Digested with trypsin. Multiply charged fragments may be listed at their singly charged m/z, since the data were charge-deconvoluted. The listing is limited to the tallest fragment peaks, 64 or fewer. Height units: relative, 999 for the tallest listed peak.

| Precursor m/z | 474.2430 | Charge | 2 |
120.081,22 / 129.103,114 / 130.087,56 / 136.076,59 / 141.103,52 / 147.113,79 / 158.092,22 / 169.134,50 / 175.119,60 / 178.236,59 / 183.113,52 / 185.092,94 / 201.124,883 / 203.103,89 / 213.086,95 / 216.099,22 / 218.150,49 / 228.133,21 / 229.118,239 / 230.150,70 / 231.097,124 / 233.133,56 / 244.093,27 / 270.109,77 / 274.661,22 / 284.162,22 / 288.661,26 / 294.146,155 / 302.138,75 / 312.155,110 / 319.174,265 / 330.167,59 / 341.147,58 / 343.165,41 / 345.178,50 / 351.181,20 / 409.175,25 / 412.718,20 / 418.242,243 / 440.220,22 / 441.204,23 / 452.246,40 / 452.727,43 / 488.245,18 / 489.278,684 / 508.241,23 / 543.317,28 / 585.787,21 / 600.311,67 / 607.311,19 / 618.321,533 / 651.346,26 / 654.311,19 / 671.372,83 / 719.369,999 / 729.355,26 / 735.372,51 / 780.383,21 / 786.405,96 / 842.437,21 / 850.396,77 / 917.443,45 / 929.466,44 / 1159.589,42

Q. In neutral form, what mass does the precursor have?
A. By the relation M = (m/z − 1.00728) × 2, M is 946.471 Da.

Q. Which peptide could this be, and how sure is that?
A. DLTEAVGSR, 99%

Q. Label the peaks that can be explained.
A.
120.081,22 none / 129.103,114 none / 130.087,56 none / 136.076,59 none / 141.103,52 none / 147.113,79 none / 158.092,22 y1-NH3 / 169.134,50 none / 175.119,60 y1 / 178.236,59 none / 183.113,52 none / 185.092,94 none / 201.124,883 a2 / 203.103,89 int TE-CO / 213.086,95 int TE-H2O / 216.099,22 none / 218.150,49 none / 228.133,21 int AVG / 229.118,239 b2 / 230.150,70 none / 231.097,124 int TE / 233.133,56 none / 244.093,27 none / 270.109,77 none / 274.661,22 none / 284.162,22 none / 288.661,26 none / 294.146,155 none / 302.138,75 none / 312.155,110 b3-H2O / 319.174,265 y3 / 330.167,59 b3 / 341.147,58 none / 343.165,41 none / 345.178,50 none / 351.181,20 y7-H2O 2+ / 409.175,25 none / 412.718,20 none / 418.242,243 y4 / 440.220,22 none / 441.204,23 b4-H2O / 452.246,40 none / 452.727,43 none / 488.245,18 none / 489.278,684 y5 / 508.241,23 none / 543.317,28 none / 585.787,21 none / 600.311,67 y6-H2O / 607.311,19 none / 618.321,533 y6 / 651.346,26 none / 654.311,19 none / 671.372,83 none / 719.369,999 y7 / 729.355,26 none / 735.372,51 none / 780.383,21 none / 786.405,96 none / 842.437,21 none / 850.396,77 none / 917.443,45 none / 929.466,44 none / 1159.589,42 none

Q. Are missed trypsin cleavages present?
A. It has none.